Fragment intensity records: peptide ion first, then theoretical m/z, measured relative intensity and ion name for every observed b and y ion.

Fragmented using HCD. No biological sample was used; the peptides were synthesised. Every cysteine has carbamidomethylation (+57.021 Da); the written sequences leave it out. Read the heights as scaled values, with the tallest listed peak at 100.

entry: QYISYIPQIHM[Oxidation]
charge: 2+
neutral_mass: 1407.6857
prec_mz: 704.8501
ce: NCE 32
productMz: [166.053,292.129,303.112,321.157,405.213,416.196,492.245,544.255,559.289,641.308,655.309,754.392,917.455,1004.487,1117.571]
rel_int: [20,28,36,2,14,12,2,2,1,100,2,15,7,20,9]
ion: ["y1","b2","y2","y5 2+","b3","y3","b4","y4","y9 2+","y5","b5","y6","y7","y8","y9"]

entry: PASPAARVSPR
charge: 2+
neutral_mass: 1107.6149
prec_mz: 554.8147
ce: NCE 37
productMz: [169.097,175.119,256.129,272.172,359.204,419.233,427.254,458.272,470.770,506.288,651.357,750.426,837.458,853.500,940.532,1011.569]
rel_int: [100,58,71,17,10,15,59,19,41,21,13,5,50,22,13,14]
ion: ["b2","y1","b3","y2","y3","b9 2+","y8 2+","y4","y9 2+","y10 2+","b7","b8","b9","y8","y9","y10"]

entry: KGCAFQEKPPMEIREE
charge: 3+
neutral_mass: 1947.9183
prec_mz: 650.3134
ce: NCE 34
productMz: [148.060,186.124,209.099,277.103,346.154,346.663,417.191,433.204,452.216,500.742,523.758,546.288,564.260,564.790,572.284,629.311,675.331,692.318,766.874,802.393,806.371,821.361,882.408,903.424,910.919,949.456,1000.477,1128.572,1257.614]
rel_int: [5,4,1,1,5,1,12,4,38,100,10,23,18,2,1,1,17,11,1,1,20,20,1,77,4,16,79,3,2]
ion: ["y1","b2","b4 2+","y2","b3","b6 2+","b4","y3","y7 2+","y8 2+","b9 2+","y4","b5","y9 2+","b10 2+","y10 2+","y5","b6","y12 2+","y13 2+","y6","b7","y14 2+","y7","y15 2+","b8","y8","y9","y10"]

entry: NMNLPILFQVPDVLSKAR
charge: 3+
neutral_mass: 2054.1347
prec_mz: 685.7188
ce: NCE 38
productMz: [175.119,246.091,360.134,443.261,461.283,473.218,574.367,673.436,788.462,885.515,984.584,1112.642,1259.711,1372.795]
rel_int: [20,46,26,7,8,7,13,24,7,100,16,9,23,14]
ion: ["y1","b2","b3","y8 2+","y4","b4","y5","y6","y7","y8","y9","y10","y11","y12"]

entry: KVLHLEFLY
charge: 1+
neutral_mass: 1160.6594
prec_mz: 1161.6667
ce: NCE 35
productMz: [182.081,228.171,295.165,341.255,478.314,591.398,720.440,821.419,867.509,934.503,980.593]
rel_int: [9,5,5,15,100,74,59,27,64,6,48]
ion: ["y1","b2","y2","b3","b4","b5","b6","y6","b7","y7","b8"]

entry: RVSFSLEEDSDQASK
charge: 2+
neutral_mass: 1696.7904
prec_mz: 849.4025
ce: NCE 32
productMz: [147.113,234.145,256.177,305.182,343.209,410.222,433.241,474.743,490.277,532.256,548.267,575.772,577.309,633.286,635.299,690.393,697.315,732.834,750.326,819.436,879.369,948.479,1008.412,1063.505,1150.537,1208.528,1265.564,1393.623,1464.660,1551.692]
rel_int: [31,78,8,45,8,3,42,3,15,9,8,7,11,8,39,35,7,14,11,53,8,32,6,71,16,5,100,23,30,9]
ion: ["y1","y2","b2","y3","b3","b7 2+","y4","b8 2+","b4","b9 2+","y5","b10 2+","b5","b11 2+","y6","b6","b12 2+","b13 2+","y7","b7","y8","b8","y9","b9","b10","y11","b11","b12","b13","b14"]

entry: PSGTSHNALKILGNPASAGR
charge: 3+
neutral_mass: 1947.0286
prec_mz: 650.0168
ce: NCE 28
productMz: [175.119,185.092,279.653,376.670,390.210,461.247,497.259,542.317,553.801,558.299,567.252,610.343,638.854,672.342,695.875,729.364,759.929,803.445,842.448,865.416,925.995,955.532,993.511]
rel_int: [6,9,19,6,6,8,47,19,70,95,6,53,21,31,32,100,7,16,63,39,48,38,8]
ion: ["y1","b2","y6 2+","b8 2+","y4","y5","b10 2+","y11 2+","b11 2+","y6","b6","b12 2+","b13 2+","y7","b14 2+","y8","y15 2+","y16 2+","y9","b9","y19 2+","y10","b10"]

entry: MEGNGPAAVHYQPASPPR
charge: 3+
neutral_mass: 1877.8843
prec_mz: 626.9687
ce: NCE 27
productMz: [175.119,261.090,312.677,318.112,369.224,432.155,456.257,482.719,489.176,526.767,564.251,576.301,611.820,624.346,628.280,647.339,695.865,712.325,724.376,752.405,781.397,809.908,874.429,915.468,964.431,1052.527,1151.596,1222.633,1255.552,1293.670]
rel_int: [1,31,5,5,6,5,3,1,3,8,1,8,8,24,2,4,36,1,40,6,14,100,23,8,1,9,3,1,1,1]
ion: ["y1","b2","y6 2+","b3","y3","b4","y4","b10 2+","b5","y9 2+","b11 2+","y10 2+","y11 2+","y6","b12 2+","y12 2+","y13 2+","b14 2+","y14 2+","y7","y15 2+","y16 2+","y17 2+","y8","b10","y9","y10","y11","b12","y12"]

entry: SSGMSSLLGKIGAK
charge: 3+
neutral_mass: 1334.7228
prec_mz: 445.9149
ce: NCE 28
productMz: [147.113,175.071,232.093,275.171,343.732,363.133,388.255,400.274,443.790,487.306,516.350,552.826,573.372,581.337,624.853,686.456,799.540,886.572,973.604]
rel_int: [10,36,5,8,5,2,8,5,8,47,3,19,46,100,24,37,13,12,18]
ion: ["y1","b2","b3","y3","y7 2+","b4","y4","y8 2+","y9 2+","y10 2+","y5","y11 2+","y6","y12 2+","y13 2+","y7","y8","y9","y10"]

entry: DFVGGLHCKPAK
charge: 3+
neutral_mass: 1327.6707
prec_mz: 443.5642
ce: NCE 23
productMz: [147.113,263.103,315.203,362.171,370.697,455.750,484.261,533.795,591.790,603.328,607.329,740.387]
rel_int: [4,20,1,2,2,3,62,100,2,1,3,2]
ion: ["y1","b2","y3","b3","y6 2+","y8 2+","y9 2+","y10 2+","b11 2+","y5","y11 2+","y6"]

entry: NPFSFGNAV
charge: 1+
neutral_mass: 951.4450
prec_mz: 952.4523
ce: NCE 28
productMz: [189.123,212.103,303.166,359.171,360.188,446.203,507.256,593.272,594.288,650.293,741.357,764.336,835.373,838.409]
rel_int: [5,37,7,100,9,79,29,15,41,56,11,36,78,68]
ion: ["y2","b2","y3","b3","y4","b4","y5","b5","y6","b6","y7","b7","b8","y8"]

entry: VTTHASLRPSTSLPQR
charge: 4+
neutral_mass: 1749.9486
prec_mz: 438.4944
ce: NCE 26
productMz: [175.119,200.619,201.123,255.637,257.161,303.178,400.230,433.746,438.249,439.230,483.936,510.267,513.314,517.618,521.294,525.788,526.286,551.301,576.312,577.836,600.346,619.828,621.352,656.870,676.370,725.400,866.484,885.479]
rel_int: [4,17,6,1,1,4,52,1,6,4,57,3,2,26,1,2,1,100,7,4,1,35,21,49,3,16,1,2]
ion: ["y1","y3 2+","b2","b5 2+","y4 2+","y2","y3","b8 2+","y12 3+","b4","y13 3+","b5","y4","y14 3+","y9 2+","b10 2+","b15 3+","y15 3+","b11 2+","y10 2+","y5","b12 2+","y11 2+","y12 2+","b13 2+","y13 2+","b8","y8"]

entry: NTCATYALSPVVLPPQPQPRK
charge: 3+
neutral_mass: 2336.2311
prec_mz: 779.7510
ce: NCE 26
productMz: [147.113,216.098,376.129,447.166,474.275,530.817,625.378,678.411,721.928,778.470,813.988,850.489,895.520,946.044,947.542,981.562,1060.626,1061.578,1159.695,1355.816]
rel_int: [9,16,12,8,44,5,8,22,18,15,23,6,21,40,100,22,10,39,5,8]
ion: ["y1","b2","b3","b4","y8 2+","y9 2+","y5","y12 2+","y13 2+","y14 2+","y15 2+","y7","y16 2+","y17 2+","y8","y18 2+","y9","y19 2+","y10","y12"]

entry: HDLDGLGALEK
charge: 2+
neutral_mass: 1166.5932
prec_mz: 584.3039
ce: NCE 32
productMz: [147.113,253.093,276.155,366.177,389.239,390.188,460.277,481.204,517.298,538.226,630.382,651.310,687.404,708.331,779.368,802.430,892.452,915.515,1021.495,1030.542]
rel_int: [49,73,31,8,21,4,7,15,24,6,7,10,44,18,41,61,19,100,10,28]
ion: ["y1","b2","y2","b3","y3","b8 2+","y4","b4","y5","b5","y6","b6","y7","b7","b8","y8","b9","y9","b10","y10"]